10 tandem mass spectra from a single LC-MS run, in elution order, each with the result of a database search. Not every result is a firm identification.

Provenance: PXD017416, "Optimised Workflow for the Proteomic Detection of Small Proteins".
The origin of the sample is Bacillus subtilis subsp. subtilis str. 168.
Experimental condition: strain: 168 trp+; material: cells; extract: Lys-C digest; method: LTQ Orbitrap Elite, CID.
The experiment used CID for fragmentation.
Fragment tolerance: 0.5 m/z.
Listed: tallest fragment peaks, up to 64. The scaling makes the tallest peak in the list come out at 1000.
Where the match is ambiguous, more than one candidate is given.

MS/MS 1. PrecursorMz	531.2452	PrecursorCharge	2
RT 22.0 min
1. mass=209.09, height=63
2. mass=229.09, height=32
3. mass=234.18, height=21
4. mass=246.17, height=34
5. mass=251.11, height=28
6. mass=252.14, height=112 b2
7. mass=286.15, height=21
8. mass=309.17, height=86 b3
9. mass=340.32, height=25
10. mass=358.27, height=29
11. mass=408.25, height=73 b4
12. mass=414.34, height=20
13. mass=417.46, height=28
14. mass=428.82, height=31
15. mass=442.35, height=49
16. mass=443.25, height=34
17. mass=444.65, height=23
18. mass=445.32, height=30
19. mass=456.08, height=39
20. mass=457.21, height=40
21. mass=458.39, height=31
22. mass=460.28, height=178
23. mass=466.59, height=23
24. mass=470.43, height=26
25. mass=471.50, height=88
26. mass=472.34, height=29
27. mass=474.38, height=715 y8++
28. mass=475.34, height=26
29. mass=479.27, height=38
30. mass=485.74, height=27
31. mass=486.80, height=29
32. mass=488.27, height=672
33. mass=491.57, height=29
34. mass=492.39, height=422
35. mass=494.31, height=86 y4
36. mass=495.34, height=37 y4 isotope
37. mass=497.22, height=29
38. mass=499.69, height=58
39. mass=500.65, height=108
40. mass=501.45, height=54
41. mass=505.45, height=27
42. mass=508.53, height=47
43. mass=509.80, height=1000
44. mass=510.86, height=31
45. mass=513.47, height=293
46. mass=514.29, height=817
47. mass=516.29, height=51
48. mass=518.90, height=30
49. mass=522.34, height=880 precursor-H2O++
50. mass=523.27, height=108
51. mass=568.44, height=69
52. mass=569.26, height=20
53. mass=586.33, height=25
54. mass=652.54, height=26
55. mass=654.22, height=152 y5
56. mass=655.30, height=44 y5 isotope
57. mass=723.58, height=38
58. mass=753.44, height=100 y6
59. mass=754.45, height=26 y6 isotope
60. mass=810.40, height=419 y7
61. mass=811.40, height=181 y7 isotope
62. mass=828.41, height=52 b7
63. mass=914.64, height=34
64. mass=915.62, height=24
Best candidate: (+43.01)-AHGVC(+57.02)PYSK (fairly confident, 85%) or something unlisted (doubtful, 15%)
PTMs: carbamylation on the N-terminus and carbamidomethylation on C5; Precursor mass error: -0.2 ppm; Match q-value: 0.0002; Taxon: Bacillus subtilis; Order taken from the database: P6-Y7, S8-K9

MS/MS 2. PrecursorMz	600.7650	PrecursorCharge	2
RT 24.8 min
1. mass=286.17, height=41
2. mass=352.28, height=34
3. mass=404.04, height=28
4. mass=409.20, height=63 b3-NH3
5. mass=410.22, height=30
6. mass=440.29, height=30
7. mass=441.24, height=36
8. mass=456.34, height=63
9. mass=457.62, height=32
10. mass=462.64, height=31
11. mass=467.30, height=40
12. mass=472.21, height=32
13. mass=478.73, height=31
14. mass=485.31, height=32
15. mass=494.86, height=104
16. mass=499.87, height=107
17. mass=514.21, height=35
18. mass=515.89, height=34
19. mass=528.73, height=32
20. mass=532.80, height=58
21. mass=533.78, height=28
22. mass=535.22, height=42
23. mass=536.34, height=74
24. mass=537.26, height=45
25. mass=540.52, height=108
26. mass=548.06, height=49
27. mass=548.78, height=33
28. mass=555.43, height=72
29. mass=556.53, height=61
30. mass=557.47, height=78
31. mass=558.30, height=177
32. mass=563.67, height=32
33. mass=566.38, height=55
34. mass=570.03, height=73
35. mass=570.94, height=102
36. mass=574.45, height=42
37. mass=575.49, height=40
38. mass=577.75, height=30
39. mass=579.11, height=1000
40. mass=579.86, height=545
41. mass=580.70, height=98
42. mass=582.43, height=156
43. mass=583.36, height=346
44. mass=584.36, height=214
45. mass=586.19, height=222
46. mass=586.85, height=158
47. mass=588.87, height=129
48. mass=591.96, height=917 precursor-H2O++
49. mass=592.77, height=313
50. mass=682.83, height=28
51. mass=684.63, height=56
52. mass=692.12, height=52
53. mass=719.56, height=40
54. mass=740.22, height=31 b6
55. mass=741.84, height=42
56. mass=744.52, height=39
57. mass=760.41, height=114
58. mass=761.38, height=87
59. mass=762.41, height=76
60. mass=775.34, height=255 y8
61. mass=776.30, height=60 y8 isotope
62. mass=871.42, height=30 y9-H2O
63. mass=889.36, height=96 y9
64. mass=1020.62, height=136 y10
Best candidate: (+43.01)-HMNPC(+57.02)GVGTGK (tentative, 50%) or something unlisted (tentative, 50%)

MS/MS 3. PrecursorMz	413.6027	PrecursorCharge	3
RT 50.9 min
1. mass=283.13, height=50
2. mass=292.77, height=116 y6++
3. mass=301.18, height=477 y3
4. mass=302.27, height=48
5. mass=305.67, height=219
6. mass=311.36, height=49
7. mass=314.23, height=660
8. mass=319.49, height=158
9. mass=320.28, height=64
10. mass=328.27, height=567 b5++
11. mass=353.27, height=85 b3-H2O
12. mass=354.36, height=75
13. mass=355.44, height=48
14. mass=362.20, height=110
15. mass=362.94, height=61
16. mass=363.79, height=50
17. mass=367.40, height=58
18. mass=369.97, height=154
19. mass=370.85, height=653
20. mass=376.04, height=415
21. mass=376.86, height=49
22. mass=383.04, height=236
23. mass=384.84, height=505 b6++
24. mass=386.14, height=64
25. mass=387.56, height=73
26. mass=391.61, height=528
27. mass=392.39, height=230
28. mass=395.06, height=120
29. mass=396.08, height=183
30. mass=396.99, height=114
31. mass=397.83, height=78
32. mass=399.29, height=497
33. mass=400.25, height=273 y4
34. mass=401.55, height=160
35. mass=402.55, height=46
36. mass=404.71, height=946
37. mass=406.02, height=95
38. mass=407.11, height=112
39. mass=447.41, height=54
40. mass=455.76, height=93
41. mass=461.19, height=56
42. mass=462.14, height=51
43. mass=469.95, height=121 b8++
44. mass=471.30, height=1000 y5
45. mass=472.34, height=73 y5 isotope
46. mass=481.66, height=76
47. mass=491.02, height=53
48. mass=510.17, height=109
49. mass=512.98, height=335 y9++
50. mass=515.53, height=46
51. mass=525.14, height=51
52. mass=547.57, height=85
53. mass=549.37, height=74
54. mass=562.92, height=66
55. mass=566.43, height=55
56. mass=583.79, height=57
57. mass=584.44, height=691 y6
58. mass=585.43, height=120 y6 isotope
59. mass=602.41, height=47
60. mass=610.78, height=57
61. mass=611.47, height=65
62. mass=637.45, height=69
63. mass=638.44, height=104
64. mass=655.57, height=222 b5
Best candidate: TIRK(+43.01)IIAVPGK (tentative, 50%) or (+43.01)-TIRKIIAVPGK (doubtful, 30%) or something unlisted (doubtful, 20%)

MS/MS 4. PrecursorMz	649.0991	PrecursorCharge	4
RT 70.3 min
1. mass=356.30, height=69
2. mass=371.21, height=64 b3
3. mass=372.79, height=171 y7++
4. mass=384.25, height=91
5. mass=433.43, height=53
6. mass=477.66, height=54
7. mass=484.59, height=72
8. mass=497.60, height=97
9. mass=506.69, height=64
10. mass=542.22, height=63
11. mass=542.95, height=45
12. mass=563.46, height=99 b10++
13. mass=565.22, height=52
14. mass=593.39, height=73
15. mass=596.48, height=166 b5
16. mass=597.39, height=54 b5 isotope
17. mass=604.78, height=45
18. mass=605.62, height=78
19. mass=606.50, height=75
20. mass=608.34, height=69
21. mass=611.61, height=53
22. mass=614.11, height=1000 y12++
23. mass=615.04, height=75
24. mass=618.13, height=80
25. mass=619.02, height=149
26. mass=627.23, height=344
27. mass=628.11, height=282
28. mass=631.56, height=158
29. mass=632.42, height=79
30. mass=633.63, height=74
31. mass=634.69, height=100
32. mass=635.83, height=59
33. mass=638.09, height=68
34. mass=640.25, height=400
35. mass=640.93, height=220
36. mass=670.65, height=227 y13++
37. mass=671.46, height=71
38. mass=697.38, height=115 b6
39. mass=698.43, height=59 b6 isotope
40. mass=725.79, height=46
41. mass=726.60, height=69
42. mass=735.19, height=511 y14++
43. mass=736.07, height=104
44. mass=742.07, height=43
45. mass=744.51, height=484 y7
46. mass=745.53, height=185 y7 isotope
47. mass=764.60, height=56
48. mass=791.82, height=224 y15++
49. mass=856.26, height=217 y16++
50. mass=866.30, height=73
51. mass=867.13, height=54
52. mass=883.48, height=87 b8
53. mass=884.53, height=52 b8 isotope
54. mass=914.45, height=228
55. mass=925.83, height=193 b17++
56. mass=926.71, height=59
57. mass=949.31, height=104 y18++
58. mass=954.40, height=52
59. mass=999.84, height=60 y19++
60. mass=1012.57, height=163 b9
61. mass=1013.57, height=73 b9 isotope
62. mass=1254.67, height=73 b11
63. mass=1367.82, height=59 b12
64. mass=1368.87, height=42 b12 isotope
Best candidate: (+43.01)-GRNPQTGEEIEIPASKVPAFKPGK (doubtful, 35%) or something unlisted (leaning, 65%)

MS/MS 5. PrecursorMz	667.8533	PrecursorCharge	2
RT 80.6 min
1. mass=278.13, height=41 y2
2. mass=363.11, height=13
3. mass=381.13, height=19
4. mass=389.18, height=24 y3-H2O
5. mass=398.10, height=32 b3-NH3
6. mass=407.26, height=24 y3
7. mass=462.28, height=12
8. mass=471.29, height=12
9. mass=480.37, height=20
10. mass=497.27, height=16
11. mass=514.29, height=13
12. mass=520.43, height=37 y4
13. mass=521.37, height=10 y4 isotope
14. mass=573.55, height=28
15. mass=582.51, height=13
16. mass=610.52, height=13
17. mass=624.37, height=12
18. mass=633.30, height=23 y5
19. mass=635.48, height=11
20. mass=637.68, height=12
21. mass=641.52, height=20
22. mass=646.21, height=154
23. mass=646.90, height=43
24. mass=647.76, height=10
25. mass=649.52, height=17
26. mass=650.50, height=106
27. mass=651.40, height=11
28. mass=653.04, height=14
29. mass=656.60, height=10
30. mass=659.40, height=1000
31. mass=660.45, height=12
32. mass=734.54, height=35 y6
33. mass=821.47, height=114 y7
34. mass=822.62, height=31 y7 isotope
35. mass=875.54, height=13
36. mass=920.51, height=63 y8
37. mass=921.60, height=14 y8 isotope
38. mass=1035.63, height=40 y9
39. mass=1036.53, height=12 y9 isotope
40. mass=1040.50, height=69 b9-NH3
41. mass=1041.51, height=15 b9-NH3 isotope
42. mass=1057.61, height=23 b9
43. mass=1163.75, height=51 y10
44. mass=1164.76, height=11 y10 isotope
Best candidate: (+43.01)-KQDVSTLIEMK (fairly confident, 85%) or something unlisted (doubtful, 15%)
PTMs: carbamylation on the N-terminus; Precursor mass error: +0.7 ppm; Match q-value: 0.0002; Taxon: Bacillus subtilis; Order taken from the database: M10-K11

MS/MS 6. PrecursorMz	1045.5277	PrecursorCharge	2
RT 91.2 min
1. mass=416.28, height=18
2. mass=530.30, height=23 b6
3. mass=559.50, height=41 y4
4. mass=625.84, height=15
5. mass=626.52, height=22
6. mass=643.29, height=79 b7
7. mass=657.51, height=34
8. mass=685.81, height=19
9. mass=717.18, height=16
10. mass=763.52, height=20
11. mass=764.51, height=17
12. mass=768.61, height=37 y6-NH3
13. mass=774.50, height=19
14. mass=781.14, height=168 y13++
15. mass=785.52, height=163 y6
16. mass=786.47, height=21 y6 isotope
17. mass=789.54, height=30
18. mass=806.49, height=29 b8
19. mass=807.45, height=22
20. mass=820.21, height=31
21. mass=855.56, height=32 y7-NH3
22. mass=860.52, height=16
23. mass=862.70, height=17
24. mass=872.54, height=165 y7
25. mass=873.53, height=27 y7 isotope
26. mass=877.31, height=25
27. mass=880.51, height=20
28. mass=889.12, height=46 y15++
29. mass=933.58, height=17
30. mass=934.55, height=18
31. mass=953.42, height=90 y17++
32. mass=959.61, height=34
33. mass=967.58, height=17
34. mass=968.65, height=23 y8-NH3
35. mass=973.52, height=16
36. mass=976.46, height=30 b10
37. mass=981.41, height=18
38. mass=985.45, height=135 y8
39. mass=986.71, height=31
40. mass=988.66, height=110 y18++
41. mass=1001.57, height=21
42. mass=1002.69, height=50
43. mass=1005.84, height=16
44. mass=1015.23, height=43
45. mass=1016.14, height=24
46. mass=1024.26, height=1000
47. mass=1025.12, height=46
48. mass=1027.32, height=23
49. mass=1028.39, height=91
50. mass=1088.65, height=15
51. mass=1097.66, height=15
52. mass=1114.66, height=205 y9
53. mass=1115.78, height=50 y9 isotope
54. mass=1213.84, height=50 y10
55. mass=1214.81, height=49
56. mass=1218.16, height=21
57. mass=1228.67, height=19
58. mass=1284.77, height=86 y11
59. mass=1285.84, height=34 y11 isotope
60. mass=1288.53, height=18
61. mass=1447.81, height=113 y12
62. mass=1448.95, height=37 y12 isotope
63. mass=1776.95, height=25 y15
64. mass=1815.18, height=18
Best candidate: (+43.01)-AAGATDIYAVELSPERQQK (leaning, 80%) or something unlisted (doubtful, 20%)

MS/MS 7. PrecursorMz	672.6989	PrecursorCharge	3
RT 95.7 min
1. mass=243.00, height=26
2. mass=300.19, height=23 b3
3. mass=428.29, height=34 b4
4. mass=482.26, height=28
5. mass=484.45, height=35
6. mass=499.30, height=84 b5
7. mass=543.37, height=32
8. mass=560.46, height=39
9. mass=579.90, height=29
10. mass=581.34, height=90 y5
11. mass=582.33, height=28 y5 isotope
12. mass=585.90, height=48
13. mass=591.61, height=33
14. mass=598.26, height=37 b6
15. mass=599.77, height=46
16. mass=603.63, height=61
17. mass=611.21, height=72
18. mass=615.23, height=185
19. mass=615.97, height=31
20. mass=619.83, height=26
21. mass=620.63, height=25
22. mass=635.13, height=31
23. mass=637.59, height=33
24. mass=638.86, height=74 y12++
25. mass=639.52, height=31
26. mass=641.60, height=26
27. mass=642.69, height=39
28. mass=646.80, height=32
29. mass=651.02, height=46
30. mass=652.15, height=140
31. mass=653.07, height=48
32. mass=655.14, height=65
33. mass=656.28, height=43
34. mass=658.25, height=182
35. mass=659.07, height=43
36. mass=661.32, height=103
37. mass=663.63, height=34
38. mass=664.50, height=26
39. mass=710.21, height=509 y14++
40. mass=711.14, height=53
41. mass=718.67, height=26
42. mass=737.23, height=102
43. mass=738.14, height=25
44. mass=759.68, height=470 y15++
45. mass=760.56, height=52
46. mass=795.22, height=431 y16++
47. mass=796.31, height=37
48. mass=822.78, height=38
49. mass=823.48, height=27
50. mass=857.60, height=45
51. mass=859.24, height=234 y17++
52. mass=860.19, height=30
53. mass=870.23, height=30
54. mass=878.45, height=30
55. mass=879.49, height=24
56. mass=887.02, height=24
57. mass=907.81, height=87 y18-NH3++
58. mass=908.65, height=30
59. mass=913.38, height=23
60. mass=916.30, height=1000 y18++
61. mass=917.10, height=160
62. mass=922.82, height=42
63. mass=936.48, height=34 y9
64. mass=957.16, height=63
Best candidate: (+57.02)-GANQAVAAARLGAQVFMVGK (tentative, 60%) or something unlisted (tentative, 40%)

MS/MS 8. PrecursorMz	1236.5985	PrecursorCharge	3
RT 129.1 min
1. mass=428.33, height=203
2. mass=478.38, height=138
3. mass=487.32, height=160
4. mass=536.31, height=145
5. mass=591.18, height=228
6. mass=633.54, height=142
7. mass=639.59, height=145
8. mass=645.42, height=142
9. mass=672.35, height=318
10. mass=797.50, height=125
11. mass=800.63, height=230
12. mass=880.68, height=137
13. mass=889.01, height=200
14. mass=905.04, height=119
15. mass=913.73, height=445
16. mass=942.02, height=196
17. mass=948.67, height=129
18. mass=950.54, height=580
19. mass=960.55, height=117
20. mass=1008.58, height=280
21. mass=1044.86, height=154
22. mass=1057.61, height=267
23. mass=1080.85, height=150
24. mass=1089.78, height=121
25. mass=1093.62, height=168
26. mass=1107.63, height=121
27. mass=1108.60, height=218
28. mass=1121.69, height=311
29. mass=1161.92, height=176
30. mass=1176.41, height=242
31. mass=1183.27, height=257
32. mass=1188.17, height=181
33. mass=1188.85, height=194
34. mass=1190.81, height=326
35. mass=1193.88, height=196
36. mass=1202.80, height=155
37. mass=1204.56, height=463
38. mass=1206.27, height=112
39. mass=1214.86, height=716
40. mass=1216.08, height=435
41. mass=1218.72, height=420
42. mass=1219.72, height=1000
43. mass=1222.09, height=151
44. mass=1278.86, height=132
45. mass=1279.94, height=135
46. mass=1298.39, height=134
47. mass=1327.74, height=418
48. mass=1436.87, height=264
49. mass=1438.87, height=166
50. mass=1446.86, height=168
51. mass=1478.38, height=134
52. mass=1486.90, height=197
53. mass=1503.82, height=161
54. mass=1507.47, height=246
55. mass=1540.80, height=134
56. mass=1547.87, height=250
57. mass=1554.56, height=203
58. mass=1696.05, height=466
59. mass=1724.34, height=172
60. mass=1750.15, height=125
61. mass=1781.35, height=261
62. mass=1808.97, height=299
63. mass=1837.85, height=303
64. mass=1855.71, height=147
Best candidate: no peptide assigned

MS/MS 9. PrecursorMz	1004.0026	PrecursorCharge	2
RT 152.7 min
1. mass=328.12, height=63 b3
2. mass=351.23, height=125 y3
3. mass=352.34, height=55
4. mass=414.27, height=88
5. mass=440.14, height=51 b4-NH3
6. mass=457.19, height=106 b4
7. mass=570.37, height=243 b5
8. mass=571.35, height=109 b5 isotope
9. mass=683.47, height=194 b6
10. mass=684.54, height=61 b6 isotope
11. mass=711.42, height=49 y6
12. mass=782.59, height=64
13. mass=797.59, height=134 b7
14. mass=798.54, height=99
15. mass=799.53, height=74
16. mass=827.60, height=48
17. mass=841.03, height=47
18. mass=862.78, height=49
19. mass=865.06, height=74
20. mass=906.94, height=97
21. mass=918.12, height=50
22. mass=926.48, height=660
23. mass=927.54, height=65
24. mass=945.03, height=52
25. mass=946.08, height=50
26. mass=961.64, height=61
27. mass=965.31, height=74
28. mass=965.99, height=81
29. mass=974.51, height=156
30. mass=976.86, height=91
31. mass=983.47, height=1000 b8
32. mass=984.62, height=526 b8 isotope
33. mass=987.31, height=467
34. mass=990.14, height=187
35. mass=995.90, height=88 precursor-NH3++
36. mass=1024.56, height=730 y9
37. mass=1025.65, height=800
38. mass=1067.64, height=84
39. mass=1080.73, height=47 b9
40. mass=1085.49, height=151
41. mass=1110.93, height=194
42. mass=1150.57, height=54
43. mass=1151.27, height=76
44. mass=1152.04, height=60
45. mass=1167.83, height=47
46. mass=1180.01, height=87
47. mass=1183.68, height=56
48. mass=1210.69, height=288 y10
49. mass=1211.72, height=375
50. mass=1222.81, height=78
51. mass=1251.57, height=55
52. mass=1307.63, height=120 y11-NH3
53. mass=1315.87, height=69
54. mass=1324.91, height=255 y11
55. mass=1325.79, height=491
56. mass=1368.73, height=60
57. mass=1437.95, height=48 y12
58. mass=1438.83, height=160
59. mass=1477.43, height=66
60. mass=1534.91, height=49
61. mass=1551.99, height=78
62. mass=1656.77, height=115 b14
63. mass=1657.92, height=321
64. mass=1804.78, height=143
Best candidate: (+43.01)-LNGELINWPESFNVFGK (fairly confident, 90%)
PTMs: carbamylation on the N-terminus; Precursor mass error: +0.4 ppm; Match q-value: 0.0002; Taxon: Bacillus subtilis; Order taken from the database: L1-G3, E10-S11, F12-V14, F15-K17

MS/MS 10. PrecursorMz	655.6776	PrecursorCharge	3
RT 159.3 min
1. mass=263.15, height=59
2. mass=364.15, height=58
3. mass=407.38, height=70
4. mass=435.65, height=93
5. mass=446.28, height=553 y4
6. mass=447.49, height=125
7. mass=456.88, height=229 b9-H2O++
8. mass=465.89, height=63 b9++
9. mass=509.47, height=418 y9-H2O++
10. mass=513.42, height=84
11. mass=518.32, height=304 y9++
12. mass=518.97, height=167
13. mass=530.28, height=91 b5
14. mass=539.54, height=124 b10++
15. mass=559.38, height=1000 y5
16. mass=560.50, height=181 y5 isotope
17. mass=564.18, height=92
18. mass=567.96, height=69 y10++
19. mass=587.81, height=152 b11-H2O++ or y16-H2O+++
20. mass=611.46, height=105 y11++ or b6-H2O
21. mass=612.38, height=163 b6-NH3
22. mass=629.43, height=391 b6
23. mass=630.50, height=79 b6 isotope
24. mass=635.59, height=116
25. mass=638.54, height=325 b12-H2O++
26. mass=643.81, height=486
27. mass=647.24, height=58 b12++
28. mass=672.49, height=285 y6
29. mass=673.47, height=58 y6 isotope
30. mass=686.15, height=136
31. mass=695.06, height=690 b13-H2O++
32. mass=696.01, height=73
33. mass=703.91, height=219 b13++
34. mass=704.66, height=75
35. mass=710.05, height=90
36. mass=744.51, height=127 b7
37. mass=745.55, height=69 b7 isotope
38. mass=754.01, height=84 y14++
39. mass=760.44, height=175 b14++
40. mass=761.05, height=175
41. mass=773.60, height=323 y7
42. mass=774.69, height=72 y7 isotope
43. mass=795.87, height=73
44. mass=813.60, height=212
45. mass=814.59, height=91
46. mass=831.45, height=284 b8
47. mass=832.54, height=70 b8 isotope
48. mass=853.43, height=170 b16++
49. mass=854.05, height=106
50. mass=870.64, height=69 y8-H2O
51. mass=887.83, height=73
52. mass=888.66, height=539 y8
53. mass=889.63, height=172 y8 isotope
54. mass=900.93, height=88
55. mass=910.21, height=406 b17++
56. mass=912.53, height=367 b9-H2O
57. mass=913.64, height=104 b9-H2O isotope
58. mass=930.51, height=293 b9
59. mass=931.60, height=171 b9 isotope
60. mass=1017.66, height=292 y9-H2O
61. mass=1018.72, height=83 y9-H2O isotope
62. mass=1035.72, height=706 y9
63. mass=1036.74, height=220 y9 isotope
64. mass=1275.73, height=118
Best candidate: DATK(+43.01)AVDSVFDTILDALK (leaning, 80%) or (+43.01)-DATKAVDSVFDTILDALK (doubtful, 5%)
Taxon: Bacillus subtilis